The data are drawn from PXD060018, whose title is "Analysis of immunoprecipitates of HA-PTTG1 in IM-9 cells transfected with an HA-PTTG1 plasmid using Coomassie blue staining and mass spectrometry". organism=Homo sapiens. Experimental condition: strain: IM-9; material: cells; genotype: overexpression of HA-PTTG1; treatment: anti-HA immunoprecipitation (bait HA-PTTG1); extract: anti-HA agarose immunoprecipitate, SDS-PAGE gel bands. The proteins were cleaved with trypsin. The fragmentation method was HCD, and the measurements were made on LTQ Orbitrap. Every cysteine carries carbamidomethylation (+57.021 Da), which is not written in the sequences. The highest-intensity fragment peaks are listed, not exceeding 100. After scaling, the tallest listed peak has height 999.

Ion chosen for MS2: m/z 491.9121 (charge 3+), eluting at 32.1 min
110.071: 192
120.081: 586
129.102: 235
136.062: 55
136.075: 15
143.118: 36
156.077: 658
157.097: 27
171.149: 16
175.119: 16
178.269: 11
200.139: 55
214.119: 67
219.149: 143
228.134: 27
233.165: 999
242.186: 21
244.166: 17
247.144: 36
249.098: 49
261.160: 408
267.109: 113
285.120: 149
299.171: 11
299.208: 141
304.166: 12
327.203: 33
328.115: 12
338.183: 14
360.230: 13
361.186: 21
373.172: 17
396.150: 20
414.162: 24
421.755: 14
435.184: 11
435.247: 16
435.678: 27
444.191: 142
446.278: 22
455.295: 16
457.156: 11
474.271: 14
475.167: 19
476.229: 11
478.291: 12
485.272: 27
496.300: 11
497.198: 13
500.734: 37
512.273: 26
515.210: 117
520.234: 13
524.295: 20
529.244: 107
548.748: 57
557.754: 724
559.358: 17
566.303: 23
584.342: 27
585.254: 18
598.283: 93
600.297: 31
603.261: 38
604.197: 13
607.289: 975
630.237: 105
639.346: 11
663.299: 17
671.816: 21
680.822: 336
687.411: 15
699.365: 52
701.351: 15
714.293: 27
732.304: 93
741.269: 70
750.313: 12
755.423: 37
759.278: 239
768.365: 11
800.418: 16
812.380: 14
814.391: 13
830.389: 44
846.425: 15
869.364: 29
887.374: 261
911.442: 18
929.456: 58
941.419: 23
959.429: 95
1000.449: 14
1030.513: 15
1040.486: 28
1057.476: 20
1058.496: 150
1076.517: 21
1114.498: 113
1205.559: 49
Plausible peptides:
1. IFVGGIKEDTEEH	about even
2. LFVGGIKEDTEEH	about even
Observed mass: 1472.714 Da
Identified fragments (best match): 156.08 -> y1, 285.12 -> y2, 414.16 -> y3, 515.21 -> y4, 630.24 -> y5, 759.28 -> y6, 887.37 -> y7, 444.19 -> y7²⁺, 1000.45 -> y8, 500.73 -> y8²⁺, 1057.48 -> y9, 529.24 -> y9²⁺, 1114.50 -> y10, 557.75 -> y10²⁺, 607.29 -> y11²⁺, 680.82 -> y12²⁺, 261.16 -> b2, 360.23 -> b3, 474.27 -> b5, 267.11 -> y2-H2O, 396.15 -> y3-H2O, 497.20 -> y4-H2O, 741.27 -> y6-H2O, 869.36 -> y7-H2O, 435.18 -> y7-H2O²⁺, 435.68 -> y7-NH3²⁺, 520.23 -> y9-H2O²⁺, 548.75 -> y10-H2O²⁺, 598.28 -> y11-H2O²⁺, 671.82 -> y12-H2O²⁺, 233.17 -> a2, 446.28 -> a5, 129.10 -> internal-VG-CO, 157.10 -> internal-VG, 214.12 -> internal-VGG, 219.15 -> internal-FV-CO, 228.13 -> internal-GGI, 242.19 -> internal-IK, 247.14 -> internal-FV, 299.21 -> internal-GIK, 304.17 -> internal-FVG, 327.20 -> internal-VGGI, 361.19 -> internal-FVGG, 373.17 -> internal-KED, 475.17 -> internal-EDTE, 110.07 -> H immonium, 120.08 -> F immonium